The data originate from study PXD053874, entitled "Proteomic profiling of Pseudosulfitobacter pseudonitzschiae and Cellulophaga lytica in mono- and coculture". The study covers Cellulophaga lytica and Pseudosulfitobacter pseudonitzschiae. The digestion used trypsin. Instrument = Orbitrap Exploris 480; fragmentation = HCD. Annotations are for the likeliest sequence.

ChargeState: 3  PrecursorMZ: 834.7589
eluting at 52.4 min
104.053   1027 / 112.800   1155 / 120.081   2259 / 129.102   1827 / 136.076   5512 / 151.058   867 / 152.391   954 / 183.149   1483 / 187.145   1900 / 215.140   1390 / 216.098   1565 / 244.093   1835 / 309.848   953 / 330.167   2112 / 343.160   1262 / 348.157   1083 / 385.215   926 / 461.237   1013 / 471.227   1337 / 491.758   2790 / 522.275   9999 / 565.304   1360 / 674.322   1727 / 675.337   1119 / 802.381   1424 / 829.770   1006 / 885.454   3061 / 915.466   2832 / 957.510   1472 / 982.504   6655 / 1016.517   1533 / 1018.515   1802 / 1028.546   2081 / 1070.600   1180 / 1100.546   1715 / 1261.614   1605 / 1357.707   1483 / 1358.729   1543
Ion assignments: y4 (522.275), y7 +SYI (885.454), y8 +P (982.504), y8²⁺ (491.758), b7 (802.381), b8 +L (915.466), b9 +I (1028.546), b10²⁺ +T (565.304), b12 +LD (1357.707), y1-H2O (129.102), internal IT-CO (187.145), internal IT (215.140), internal TLD (330.167), internal YPS (348.157), imm(M) (104.053), imm(F) (120.081), imm(Y) (136.076)
Top hit: SKDLDGWLITLDYPSYIPFMK
Probability correct: 90%
Also possible: none
Cleavages seen: 8 of 20
Protein match: Oligopeptidase A (Celly_2107, F0REF3)
Protein's organism: Cellulophaga lytica
Neutral mass: 2501.255 Da